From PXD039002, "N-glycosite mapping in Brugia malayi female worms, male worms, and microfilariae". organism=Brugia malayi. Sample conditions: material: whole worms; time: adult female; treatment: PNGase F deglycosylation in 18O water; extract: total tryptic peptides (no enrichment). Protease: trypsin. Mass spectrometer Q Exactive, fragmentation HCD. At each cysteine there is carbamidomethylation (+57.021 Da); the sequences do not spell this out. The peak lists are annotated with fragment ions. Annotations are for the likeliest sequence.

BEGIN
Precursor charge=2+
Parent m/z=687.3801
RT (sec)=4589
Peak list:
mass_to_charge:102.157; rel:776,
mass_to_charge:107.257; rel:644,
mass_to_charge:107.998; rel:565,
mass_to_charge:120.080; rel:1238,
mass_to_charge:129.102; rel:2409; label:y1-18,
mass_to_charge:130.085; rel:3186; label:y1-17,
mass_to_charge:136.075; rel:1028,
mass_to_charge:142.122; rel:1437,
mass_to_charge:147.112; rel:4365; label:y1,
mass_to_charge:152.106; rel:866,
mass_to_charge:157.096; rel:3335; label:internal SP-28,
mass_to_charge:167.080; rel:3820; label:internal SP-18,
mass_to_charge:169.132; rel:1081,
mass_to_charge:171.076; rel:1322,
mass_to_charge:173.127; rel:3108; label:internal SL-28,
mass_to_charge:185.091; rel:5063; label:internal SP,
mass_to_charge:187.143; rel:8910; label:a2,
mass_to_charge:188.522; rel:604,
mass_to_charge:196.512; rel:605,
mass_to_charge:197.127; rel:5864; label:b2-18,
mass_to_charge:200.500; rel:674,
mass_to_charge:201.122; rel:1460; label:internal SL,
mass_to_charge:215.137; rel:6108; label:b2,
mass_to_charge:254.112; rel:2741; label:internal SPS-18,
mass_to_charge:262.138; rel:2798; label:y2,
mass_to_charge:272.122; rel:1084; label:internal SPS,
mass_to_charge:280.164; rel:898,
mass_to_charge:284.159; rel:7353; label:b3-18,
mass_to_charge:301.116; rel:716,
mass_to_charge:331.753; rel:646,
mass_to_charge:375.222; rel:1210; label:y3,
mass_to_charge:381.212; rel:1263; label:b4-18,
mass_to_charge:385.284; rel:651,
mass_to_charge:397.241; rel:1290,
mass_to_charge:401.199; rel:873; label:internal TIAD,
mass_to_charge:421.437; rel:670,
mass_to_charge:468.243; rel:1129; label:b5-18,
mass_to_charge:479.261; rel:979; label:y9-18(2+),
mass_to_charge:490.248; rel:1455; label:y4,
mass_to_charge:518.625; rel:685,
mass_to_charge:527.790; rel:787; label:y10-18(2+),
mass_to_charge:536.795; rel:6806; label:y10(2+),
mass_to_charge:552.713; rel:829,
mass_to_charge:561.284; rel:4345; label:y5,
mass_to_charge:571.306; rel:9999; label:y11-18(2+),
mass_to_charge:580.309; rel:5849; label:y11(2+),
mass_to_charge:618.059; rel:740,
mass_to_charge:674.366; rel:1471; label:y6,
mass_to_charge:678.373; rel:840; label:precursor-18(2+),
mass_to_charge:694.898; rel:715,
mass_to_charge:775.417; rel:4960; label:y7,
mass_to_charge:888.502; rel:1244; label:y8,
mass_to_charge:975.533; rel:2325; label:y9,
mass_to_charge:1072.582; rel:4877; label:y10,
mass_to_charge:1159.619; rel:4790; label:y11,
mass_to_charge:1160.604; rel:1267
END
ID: LTSPSLTIADIDK, probability 99%
Calculated monoisotopic mass: 1372.7450 Da; Error: +0.5 ppm; Bond coverage: 11 of 12; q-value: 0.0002; Species: Brugia malayi